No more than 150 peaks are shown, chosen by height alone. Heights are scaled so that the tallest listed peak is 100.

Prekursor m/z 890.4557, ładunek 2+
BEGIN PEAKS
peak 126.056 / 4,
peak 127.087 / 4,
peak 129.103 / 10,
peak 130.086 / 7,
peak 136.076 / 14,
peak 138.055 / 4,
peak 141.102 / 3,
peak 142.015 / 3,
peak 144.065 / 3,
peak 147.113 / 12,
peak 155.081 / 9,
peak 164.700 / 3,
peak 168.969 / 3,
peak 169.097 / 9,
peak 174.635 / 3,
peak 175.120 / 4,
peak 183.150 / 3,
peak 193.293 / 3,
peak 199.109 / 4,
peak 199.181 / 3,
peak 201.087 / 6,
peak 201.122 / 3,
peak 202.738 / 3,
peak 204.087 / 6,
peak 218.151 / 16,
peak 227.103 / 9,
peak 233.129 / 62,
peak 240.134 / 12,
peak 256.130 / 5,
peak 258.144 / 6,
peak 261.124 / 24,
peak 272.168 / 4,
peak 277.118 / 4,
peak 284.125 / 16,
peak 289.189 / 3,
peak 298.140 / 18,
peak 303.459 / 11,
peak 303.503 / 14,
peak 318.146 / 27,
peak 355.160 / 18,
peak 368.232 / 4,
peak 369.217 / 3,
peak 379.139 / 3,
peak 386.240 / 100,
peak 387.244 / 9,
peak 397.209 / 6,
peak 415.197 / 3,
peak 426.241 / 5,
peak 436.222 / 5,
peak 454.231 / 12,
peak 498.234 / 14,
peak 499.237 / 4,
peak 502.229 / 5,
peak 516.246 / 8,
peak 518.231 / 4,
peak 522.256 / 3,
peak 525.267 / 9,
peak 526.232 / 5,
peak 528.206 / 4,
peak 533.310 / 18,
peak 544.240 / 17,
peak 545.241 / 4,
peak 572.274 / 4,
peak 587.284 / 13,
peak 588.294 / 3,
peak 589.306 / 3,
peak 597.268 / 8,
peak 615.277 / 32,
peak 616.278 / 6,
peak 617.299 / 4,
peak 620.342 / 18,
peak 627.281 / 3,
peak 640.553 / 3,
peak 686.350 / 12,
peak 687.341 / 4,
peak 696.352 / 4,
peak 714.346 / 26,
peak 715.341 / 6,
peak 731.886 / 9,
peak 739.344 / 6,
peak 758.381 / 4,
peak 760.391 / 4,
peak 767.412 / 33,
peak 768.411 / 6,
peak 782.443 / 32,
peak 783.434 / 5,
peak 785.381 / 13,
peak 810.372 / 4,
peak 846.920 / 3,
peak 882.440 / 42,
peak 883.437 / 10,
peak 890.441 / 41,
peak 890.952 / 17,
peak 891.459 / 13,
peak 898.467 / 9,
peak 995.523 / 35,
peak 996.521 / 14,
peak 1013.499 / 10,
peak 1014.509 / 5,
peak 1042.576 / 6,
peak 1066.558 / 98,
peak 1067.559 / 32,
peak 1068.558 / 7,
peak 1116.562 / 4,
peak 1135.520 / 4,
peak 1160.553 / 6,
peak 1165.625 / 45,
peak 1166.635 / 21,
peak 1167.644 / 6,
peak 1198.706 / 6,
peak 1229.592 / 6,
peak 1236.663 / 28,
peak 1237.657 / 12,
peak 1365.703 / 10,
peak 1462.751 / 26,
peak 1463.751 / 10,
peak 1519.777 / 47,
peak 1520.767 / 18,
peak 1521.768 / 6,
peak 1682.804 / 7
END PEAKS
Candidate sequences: {"PYGPEAVALDFSFPAAK": "99%"}
PTMs: none
Chemical formula: C85H122N18O24
Calculated mass: 1778.8879 Da
Precursor mass error: +5.0 ppm
Cleavages seen: 15 of 16
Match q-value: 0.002
Source protein: Glucosidase II subunit alpha (GCS2alpha, Q7KMM4)
Protein positions: 218-234
Stretches of unproven order: P1-Y2
Labelled peaks:
y1+	147.113
y2+	218.151
y3+	289.189
y4+	386.240
y5+	533.310
y6+	620.342
y7+	767.412
y8+	882.440
y9+	995.523
y10+	1066.558
y11+	1165.625
y12+	1236.663
y13+	1365.703
y14+	1462.751
y14++	731.886
y15+	1519.777
y15++	760.391
b2+	261.124
b3+	318.146
b4+	415.197
b5+	544.240
b6+	615.277
b7+	714.346
b8+	785.381
b9+	898.467
b10+	1013.499
b11+	1160.553
y1-H2O+	129.103
y1-NH3+	130.086
y2-NH3+	201.122
y4-H2O+	368.232
y4-NH3+	369.217
y10-NH3++	525.267
b5-H2O+	526.232
b6-H2O+	597.268
b12-H2O+	1229.592
a2+	233.129
a5+	516.246
a6+	587.284
a7+	686.350
int(GP-CO)	127.087
int(PA-CO)	141.102
int(GP)	155.081
int(PA)	169.097
int(PE-CO)	199.109
int(EA)	201.087
int(PE)	227.103
int(PAA)	240.134
int(GPE)	284.125
int(PEA)	298.140
int(GPEA)	355.160
int(PEAV)	397.209
Y immonium	136.076
y4+ isotope	387.244
b5+ isotope	545.241
b6+ isotope	616.278
y7+ isotope	768.411
y8+ isotope	883.437
y9+ isotope	996.521
b10+ isotope	1014.509
y10+ isotope	1067.559
y10+ 2nd isotope	1068.558
y11+ isotope	1166.635
y11+ 2nd isotope	1167.644
y12+ isotope	1237.657
y14+ isotope	1463.751
y15+ isotope	1520.767
y15+ 2nd isotope	1521.768

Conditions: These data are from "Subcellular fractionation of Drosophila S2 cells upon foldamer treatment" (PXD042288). The biological source of the sample is Drosophila melanogaster. Conditions of this sample: material: cultured cells; medium: Schneider's Drosophila medium; time: 48 h. Protease: trypsin. Fragment spectra were generated by HCD and measured on Q Exactive HF.